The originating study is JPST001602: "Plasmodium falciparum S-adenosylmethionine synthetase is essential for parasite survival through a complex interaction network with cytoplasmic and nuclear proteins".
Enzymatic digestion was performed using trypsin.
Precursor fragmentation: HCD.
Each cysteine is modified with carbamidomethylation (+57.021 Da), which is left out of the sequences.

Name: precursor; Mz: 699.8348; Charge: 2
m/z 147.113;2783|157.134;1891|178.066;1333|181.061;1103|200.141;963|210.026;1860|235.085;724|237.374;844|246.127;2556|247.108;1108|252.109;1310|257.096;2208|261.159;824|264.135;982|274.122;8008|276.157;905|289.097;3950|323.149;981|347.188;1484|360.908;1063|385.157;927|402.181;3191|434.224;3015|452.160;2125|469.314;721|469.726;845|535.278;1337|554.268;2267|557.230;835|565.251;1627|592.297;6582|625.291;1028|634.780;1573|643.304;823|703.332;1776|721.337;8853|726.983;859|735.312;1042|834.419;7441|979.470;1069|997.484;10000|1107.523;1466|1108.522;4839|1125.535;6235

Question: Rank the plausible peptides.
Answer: LCQYIEGTSAEK, 0.99

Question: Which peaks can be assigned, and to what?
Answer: 147.113 -> y1; 246.127 -> a2; 274.122 -> b2; 276.157 -> y2; 289.097 -> int(CQ); 347.188 -> y3; 385.157 -> b3-NH3; 402.181 -> b3; 434.224 -> y4; 452.160 -> int(CQY); 535.278 -> y5; 554.268 -> y10-H2O²⁺; 565.251 -> b4; 592.297 -> y6; 634.780 -> y11-NH3²⁺; 703.332 -> y7-H2O; 721.337 -> y7; 834.419 -> y8; 979.470 -> y9-H2O; 997.484 -> y9; 1107.523 -> y10-H2O; 1108.522 -> y10-NH3; 1125.535 -> y10

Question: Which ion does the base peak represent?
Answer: Peak m/z 997.484 -> y9: the last 9 residues (YIEGTSAEK), charge 1+.

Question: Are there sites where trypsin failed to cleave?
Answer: Count: 0.

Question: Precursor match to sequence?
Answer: The mass error is +3.8 ppm, as the calculated m/z is 699.8321.

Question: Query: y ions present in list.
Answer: y1, y2, y3, y4, y5, y6, y7, y8, y9 and y10.